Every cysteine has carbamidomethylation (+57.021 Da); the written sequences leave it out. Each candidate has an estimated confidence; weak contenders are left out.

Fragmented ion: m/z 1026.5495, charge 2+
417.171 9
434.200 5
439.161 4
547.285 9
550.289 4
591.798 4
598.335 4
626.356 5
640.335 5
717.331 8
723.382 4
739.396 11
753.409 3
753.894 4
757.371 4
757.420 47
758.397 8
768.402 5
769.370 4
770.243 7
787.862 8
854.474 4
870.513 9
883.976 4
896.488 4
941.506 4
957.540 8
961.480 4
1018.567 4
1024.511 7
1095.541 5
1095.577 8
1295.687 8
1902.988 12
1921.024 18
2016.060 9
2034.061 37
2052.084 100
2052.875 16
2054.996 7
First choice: no reliable match
Observed mass: 2051.084 Da

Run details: The sample originates from Arabidopsis thaliana. Digestion was done with chymotrypsin.